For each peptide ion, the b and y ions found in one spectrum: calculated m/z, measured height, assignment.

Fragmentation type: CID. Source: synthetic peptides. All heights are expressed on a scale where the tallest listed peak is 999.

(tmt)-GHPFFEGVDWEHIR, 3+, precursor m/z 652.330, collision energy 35
424.251 | 999 b2
855.411 | 659 y6
608.303 | 649 b9++
766.370 | 609 y12++
501.256 | 599 b7++
740.384 | 490 y5
1011.501 | 410 y8
425.262 | 400 y3
472.745 | 380 b6++
408.224 | 360 b5++
334.690 | 350 b4++
554.305 | 280 y4
668.372 | 270 b4
834.900 | 270 y13++
890.936 | 270 b13++
550.790 | 260 b8++
1287.612 | 210 y10
1140.543 | 140 y9
506.254 | 130 y8++
644.309 | 120 y10++
954.479 | 110 y7
815.440 | 100 b5
428.209 | 90 y6++
944.483 | 90 b6
287.192 | 80 b1
370.696 | 80 y5++
521.303 | 70 b3
701.343 | 70 b10++
1215.600 | 70 b9
288.203 | 60 y2
1100.573 | 60 b8
261.155 | 50 b3++
477.743 | 50 y7++
570.775 | 50 y9++
717.844 | 40 y11++
1001.504 | 40 b7
277.656 | 10 y4++
1434.680 | 10 y11

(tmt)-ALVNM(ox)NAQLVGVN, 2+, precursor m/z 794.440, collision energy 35
1299.729 | 999 b10
1087.577 | 411 b8
1200.661 | 352 b9
959.518 | 235 b7
289.151 | 176 y3
388.219 | 176 y4
501.303 | 176 y5
513.360 | 176 b3
629.362 | 118 y6
1075.520 | 118 y10
1356.751 | 118 b11
774.438 | 59 b5
888.481 | 59 b6

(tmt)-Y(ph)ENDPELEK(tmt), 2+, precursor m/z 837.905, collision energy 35
844.498 | 999 y5
831.312 | 819 b4
618.402 | 310 y3
376.276 | 260 y1
505.318 | 120 y2
1299.534 | 120 b8
602.242 | 110 b2
1057.408 | 110 b6
716.285 | 90 b3
473.200 | 70 b1
959.525 | 60 y6
1073.568 | 60 y7
1170.492 | 50 b7
1202.610 | 40 y8
747.445 | 30 y4
601.809 | 10 y8++

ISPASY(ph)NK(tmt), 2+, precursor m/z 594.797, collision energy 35
494.739 | 999 y6++
538.255 | 80 y7++
820.380 | 60 y4
490.319 | 30 y2
733.348 | 30 y3
369.213 | 20 b4
376.276 | 20 y1
699.275 | 20 b6
988.470 | 20 y6
813.318 | 10 b7
891.417 | 10 y5

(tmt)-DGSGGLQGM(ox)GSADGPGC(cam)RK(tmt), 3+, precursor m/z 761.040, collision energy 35
1378.611 | 999 b13
903.503 | 222 y6
345.197 | 111 b1
376.276 | 111 y1
546.272 | 111 b4
844.436 | 111 b7
968.962 | 111 y18++
1380.656 | 111 y11

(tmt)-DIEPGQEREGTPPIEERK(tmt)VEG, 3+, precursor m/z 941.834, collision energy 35
1119.090 | 999 y18++
587.324 | 480 b3
1240.153 | 320 y20++
913.502 | 270 y14++
345.197 | 190 b1
691.896 | 160 y10++
817.509 | 150 y5
770.930 | 130 y12++
946.552 | 130 y6
1003.997 | 130 b16++
473.780 | 120 y6++
1382.784 | 120 y10
458.281 | 100 b2
721.360 | 100 b11++
998.499 | 100 b7
818.412 | 90 b13++
1082.048 | 80 b17++
577.804 | 70 b8++
642.325 | 70 b9++
661.408 | 70 y4
835.452 | 70 y13++
869.457 | 70 b6
874.954 | 70 b14++
1540.853 | 60 y12
409.258 | 50 y5++
1042.053 | 50 y16++
1283.643 | 50 b9
643.369 | 40 y9++
670.836 | 40 b10++
741.398 | 40 b5
742.420 | 40 y11++
1075.594 | 40 y7
1183.611 | 40 y19++
1285.731 | 40 y9
1070.563 | 30 y17++
1154.600 | 30 b8
1441.712 | 30 b11
684.377 | 20 b4
769.886 | 20 b12++
978.023 | 20 y15++
1188.679 | 20 y8
1669.896 | 20 y13
1877.944 | 20 b15
1260.677 | 10 b18++
1310.211 | 10 b19++
1340.664 | 10 b10
1483.832 | 10 y11

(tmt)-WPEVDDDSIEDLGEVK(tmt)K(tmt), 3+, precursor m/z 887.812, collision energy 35
1123.594 | 999 y16++
566.379 | 470 y6++
788.472 | 360 y10++
416.250 | 270 b1
845.985 | 240 y11++
856.440 | 170 b5
1086.494 | 150 b7
903.498 | 140 y12++
1530.680 | 140 b11
1018.666 | 130 y5
376.276 | 100 y1
971.467 | 100 b6
1143.581 | 90 b16++
623.892 | 80 y7++
733.534 | 80 y2
1131.750 | 80 y6
642.345 | 70 b3
1010.546 | 70 y14++
741.413 | 60 b4
832.602 | 60 y3
961.645 | 60 y4
1246.777 | 50 y7
1415.653 | 50 b10
416.805 | 40 y3++
688.414 | 40 y8++
961.012 | 40 y13++
1173.526 | 40 b8
1375.820 | 40 y8
509.837 | 30 y5++
367.270 | 20 y2++
481.326 | 20 y4++
744.956 | 20 y9++
1075.068 | 20 y15++
1286.610 | 20 b9
1575.936 | 20 y10
1488.904 | 10 y9
1829.828 | 10 b14

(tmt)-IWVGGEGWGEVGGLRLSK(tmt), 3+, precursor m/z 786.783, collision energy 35
1008.547 | 999 y17++
865.973 | 500 y15++
744.430 | 400 y12++
915.507 | 350 y16++
529.334 | 340 b2
343.254 | 170 b1
628.402 | 150 b3
871.488 | 120 b6
1300.652 | 90 b10
576.392 | 80 y3
715.919 | 60 y11++
837.462 | 60 y14++
463.308 | 50 y2
742.445 | 50 b5
891.978 | 50 b15++
928.509 | 50 b7
376.276 | 40 y1
622.880 | 40 y10++
685.423 | 40 b4
1114.588 | 40 b8
808.952 | 30 y13++
959.620 | 30 y7
1058.688 | 30 y8
451.803 | 20 y6++
480.314 | 20 y7++
732.493 | 20 y4
902.598 | 20 y6
1244.752 | 20 y10
366.750 | 10 y4++
594.369 | 10 y9++
948.520 | 10 b16++
992.036 | 10 b17++
1399.721 | 10 b11
1487.853 | 10 y12
1730.939 | 10 y15

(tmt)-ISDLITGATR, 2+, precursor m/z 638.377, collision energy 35
731.441 | 999 y7
545.313 | 979 b3
933.500 | 440 y9
771.481 | 240 b5
658.397 | 200 b4
343.254 | 140 b1
1000.588 | 110 b8
618.357 | 90 y6
846.468 | 90 y8
1101.635 | 90 b9
505.273 | 80 y5
872.529 | 80 b6
430.286 | 60 b2
929.551 | 60 b7
404.225 | 40 y4